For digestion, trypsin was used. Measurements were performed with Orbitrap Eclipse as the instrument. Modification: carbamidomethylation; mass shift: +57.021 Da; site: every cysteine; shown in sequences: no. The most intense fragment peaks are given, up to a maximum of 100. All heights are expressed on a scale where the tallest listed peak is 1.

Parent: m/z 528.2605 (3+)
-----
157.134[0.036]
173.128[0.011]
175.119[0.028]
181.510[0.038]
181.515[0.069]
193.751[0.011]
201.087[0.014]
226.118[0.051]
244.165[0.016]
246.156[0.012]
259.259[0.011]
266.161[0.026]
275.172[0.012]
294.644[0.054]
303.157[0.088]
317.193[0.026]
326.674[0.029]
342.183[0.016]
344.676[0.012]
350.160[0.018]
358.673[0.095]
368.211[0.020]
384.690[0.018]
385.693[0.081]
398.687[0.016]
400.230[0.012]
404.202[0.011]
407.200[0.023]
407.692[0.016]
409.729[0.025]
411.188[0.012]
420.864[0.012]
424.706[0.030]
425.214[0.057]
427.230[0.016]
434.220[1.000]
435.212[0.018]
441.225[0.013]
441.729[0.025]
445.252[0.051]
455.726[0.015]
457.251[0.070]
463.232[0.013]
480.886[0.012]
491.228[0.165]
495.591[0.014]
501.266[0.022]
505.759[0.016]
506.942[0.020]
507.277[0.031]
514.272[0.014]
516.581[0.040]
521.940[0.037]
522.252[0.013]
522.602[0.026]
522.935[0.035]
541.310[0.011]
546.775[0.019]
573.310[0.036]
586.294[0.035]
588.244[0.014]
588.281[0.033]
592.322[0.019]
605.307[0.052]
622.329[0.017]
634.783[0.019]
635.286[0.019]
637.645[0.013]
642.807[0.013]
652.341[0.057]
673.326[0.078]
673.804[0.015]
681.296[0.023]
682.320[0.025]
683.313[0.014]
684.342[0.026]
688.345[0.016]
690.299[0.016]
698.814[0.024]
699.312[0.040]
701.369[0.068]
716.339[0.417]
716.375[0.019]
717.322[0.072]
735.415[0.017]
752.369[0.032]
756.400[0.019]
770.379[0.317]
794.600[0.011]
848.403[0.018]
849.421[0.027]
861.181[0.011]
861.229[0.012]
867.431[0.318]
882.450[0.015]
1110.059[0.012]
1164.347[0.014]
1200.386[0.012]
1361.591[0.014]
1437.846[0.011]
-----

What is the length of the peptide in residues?
15 residues long.

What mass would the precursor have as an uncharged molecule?
Evaluating 3 × (m/z − 1.00728) gives 1581.760 Da.

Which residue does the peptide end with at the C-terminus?
Arginine, written R.

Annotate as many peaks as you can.
m/z 175.119: y(1)
m/z 226.118: internal-PQ
m/z 294.644: b(6)++
m/z 350.160: b(7)-NH3++
m/z 358.673: b(7)++
m/z 385.693: y(7)++
m/z 398.687: b(8)-NH3++
m/z 400.230: y(3)
m/z 407.200: b(8)++
m/z 411.188: internal-PPSE
m/z 425.214: y(8)-H2O++
m/z 427.230: b(5)-CH4SO
m/z 434.220: y(8)++
m/z 455.726: b(9)++
m/z 457.251: y(4)
m/z 463.232: a(5)
m/z 491.228: b(5)
m/z 522.252: precursor-H2O+++
m/z 546.775: y(10)++
m/z 586.294: y(5)
m/z 588.281: b(6)
m/z 652.341: b(7)-CH4SO
m/z 673.326: y(6)
m/z 688.345: a(7)
m/z 699.312: b(7)-NH3
m/z 716.339: b(7)
m/z 752.369: y(7)-H2O
m/z 770.379: y(7)
m/z 849.421: y(8)-H2O
m/z 867.431: y(8)

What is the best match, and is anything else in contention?
KSGM(+15.99)APQPPSEGPQR (99%)
Further peaks fit a co-eluting peptide: KHVEQLM(+15.99)QQQAAR (3+, m/z 528.28): y(2) 246.156, b(2) 266.161, y(3) 317.193, y(4) 445.252, y(5) 573.310, b(5) 622.329, y(6) 701.369, b(6) 735.415, y(7) 848.403, b(7) 882.450